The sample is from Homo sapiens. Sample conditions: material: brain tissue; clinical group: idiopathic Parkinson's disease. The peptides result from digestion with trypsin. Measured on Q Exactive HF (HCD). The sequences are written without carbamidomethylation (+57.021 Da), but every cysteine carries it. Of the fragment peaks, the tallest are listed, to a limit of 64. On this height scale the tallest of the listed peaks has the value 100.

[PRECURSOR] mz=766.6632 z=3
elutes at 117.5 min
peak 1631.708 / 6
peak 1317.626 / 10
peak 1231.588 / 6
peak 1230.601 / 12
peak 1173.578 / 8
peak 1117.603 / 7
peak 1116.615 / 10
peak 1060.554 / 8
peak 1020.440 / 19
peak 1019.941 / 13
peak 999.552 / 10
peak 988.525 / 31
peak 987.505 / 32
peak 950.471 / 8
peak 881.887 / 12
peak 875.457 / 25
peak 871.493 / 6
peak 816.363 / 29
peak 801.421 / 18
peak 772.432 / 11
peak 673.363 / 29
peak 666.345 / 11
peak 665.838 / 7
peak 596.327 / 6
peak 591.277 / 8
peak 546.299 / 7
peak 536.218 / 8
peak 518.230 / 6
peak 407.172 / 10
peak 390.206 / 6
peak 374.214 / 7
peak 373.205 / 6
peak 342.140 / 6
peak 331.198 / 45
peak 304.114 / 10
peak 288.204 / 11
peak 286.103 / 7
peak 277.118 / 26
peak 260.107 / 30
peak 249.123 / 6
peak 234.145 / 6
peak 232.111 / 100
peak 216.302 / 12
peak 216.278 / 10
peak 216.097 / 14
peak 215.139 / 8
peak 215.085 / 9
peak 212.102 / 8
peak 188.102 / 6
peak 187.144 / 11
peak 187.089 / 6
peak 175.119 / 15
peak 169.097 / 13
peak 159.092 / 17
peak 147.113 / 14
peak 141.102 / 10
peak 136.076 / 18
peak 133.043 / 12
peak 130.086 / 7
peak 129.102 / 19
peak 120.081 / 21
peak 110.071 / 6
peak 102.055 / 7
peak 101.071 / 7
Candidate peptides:
1. CVFEMPN[+0.9840]ENDKLNDMEPSK, probability 35%
2. CVFEMPNEN[+0.9840]DKLNDMEPSK, probability 30%
3. CVFEMPNENDKLN[+0.9840]DMEPSK, probability 20%
4. another sequence or form, probability 15%
Same sequence; the site is what is uncertain.
From protein: Vesicle-associated membrane protein-associated protein A (VAPA, Q9P0L0)
Location: 128-146
Species: Homo sapiens
Precursor neutral mass: 2296.968 Da
What each peak is, assuming the first: 147.113 y1; 234.145 y2; 331.198 y3; 591.277 y5; 1631.708 y14; 816.363 y14 2+; 881.887 y15 2+; 1019.941 y17 2+; 260.107 b2; 407.172 b3; 536.218 b4; 129.102 y1-H2O; 130.086 y1-NH3; 133.043 a1; 232.111 a2; 102.055 immonium E; 120.081 immonium F; 1020.440 y17 2+ isotope